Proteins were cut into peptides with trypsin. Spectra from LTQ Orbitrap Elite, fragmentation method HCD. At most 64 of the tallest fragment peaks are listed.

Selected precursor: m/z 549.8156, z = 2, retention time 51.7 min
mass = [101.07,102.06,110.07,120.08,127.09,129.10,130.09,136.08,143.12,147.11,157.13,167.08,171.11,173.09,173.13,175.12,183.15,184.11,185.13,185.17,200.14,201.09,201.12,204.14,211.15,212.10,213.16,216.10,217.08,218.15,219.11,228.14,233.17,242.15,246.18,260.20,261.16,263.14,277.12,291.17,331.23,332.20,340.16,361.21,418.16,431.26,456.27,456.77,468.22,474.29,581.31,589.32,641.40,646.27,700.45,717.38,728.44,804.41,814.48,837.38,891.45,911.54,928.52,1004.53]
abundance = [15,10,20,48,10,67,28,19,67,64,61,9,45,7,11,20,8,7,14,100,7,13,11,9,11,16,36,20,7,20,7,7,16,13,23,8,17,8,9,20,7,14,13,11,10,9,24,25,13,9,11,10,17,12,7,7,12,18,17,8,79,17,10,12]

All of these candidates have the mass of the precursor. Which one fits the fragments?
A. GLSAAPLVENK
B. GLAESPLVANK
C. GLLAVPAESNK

Candidate B. Totals of matched b and y ions: 4 for A, 9 for B and 4 for C.

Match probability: 99%
Assignments: imm E (102.06), y1-H2O (129.10), y1-NH3 (130.09), a2 (143.12), y1 (147.11), b2 (171.11), b3 (242.15), y2 (261.16), y3 (332.20), y4 (431.26), y6 (641.40), y7 (728.44), y9 (928.52)